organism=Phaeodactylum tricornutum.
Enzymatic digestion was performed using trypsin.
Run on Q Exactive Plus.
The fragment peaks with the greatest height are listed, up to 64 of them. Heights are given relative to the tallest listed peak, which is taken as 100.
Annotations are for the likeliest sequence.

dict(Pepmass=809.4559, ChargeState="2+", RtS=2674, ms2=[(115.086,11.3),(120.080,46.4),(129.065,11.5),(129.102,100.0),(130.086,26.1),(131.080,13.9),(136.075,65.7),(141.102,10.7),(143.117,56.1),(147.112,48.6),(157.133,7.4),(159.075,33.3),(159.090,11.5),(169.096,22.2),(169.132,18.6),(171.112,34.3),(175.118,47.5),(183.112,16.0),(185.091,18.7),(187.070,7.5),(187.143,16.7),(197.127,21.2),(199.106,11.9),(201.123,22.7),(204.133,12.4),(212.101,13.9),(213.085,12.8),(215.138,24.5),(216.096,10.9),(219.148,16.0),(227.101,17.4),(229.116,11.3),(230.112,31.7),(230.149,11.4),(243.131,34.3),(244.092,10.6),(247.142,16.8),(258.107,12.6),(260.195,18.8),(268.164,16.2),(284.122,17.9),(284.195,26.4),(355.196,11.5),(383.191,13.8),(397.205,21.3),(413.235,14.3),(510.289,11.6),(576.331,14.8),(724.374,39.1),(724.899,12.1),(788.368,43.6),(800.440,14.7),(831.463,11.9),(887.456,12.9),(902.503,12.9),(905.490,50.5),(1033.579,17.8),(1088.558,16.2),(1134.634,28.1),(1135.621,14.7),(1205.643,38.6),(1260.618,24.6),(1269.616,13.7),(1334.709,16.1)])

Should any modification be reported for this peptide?
None to report.

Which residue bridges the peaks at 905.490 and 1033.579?
Peak-to-peak difference 128.089; matches lysine (K), residue mass 128.095.

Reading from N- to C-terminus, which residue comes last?
K, that is, lysine.

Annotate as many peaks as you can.
147.11: y1 +K, 260.20: y2 +L, 576.33: y6, 905.49: y9 +SEL, 1033.58: y10 +K, 1134.63: y11 +T, 1334.71: y13 +EA, 171.11: b2 +GI, 284.20: b3 +I, 413.24: b4 +E, 800.44: b8, 129.10: y1-H2O, 130.09: y1-NH3, 143.12: a2, 212.10: int AGT-H2O, 216.10: int SAG, 230.11: int AGT

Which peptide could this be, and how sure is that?
GIIEATKSELSAGTLK
Est. probability: 0.99